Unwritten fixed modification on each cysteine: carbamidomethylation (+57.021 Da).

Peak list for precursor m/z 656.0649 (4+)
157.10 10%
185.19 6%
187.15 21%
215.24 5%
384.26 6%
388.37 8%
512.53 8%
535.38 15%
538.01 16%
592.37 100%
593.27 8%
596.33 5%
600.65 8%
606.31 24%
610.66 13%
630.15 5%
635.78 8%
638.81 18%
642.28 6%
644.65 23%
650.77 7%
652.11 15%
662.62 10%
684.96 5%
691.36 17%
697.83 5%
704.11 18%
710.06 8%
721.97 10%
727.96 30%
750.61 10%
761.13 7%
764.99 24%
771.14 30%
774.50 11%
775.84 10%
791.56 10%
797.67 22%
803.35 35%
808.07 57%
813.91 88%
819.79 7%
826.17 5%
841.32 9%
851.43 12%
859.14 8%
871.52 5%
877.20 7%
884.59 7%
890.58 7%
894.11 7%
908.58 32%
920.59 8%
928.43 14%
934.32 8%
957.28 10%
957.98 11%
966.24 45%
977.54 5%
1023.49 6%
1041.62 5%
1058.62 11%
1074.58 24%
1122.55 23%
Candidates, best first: {"TIEM(ox)HHEEVPKAEPGDNVGFNVR": "99%"}
Modified residues: oxidation on M4
Calculated monoisotopic mass: 2620.2340 Da
Precursor error: -1.3 ppm
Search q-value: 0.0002
Residues whose order the peaks leave open: T1-I2, E3-E8, K11-A12, D16-N17, N21-R23
Peak identities:
y(1)-H2O: 157.10
a(2): 187.15
b(2): 215.24
y(3): 388.37
b(8)++: 512.53
y(4): 535.38
y(10)++: 538.01
y(5): 592.37
y(5) 13C: 593.27
b(10)++: 610.66
b(17)+++: 644.65
y(6): 691.36
b(12)++: 710.06
y(14)++: 750.61
b(13)++: 774.50
y(21)+++: 803.35
b(14)-H2O++: 813.91
b(15)++: 851.43
y(8): 920.59
b(17)++: 966.24
y(9): 977.54
b(8): 1023.49
y(10): 1074.58
b(9): 1122.55

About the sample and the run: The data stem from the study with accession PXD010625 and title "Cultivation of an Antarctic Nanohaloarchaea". Experimental condition: run type: fraction series; organism: Candidatus Nanohaloarchaeum antarcticus with Halorubrum lacusprofundi (enrichment co-culture); material: cells (whole cell protein extract); extract: SDS-PAGE gel slice, in-gel trypsin digest; fraction: gel slice 52-95 kDa. Proteins were proteolysed with trypsin. Spectra from Orbitrap Fusion Lumos. MS2 resolution: low (0.5 m/z tolerance).